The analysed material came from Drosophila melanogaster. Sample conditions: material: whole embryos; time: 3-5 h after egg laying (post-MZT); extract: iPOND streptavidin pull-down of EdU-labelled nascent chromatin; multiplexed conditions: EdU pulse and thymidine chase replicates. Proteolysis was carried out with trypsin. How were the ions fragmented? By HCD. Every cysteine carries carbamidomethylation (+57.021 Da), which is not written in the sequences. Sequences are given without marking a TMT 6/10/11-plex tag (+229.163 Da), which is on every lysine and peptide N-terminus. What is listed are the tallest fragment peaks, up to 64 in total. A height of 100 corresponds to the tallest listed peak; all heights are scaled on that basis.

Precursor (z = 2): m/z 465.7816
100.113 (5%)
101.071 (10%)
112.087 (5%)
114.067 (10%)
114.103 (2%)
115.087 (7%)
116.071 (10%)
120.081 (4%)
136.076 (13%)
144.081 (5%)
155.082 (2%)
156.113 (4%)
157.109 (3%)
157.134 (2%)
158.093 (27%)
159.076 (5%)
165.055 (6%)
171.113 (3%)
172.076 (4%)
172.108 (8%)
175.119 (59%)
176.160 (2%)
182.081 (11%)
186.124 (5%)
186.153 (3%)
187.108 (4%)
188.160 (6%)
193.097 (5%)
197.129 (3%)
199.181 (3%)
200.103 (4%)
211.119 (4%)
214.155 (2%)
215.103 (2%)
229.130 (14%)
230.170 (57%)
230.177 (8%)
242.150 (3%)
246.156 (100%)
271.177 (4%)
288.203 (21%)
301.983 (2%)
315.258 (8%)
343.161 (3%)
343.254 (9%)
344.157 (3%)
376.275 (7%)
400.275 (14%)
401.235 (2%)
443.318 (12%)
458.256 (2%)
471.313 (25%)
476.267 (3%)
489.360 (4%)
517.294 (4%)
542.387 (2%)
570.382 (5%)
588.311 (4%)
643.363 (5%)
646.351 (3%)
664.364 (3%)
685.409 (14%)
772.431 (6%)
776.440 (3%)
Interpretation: LGAVDAR
Chance of being right: 99%
Mods: only the fixed ones
Calculated mass: 929.5497 Da
Mass error: -1.2 ppm
Matched intensity: 62%
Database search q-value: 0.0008
Source protein: Actin-related protein 8 (Arp8, Q9VX09)
Position in protein: 167-173
Marked peaks: immonium R-NH3 112.087; y1-H2O 157.109; y1-NH3 158.093; internal-AV 171.113; y1 175.119; internal-VD-CO 187.108; internal-VD 215.103; y2-NH3 229.130; cleaved tag 230.170; y2 246.156; a1 315.258; internal-GAVD 343.161; b1 343.254; y3-NH3 344.157; b2 400.275; a3 443.318; b3 471.313; a4 542.387; b4 570.382; y6 588.311; b5 685.409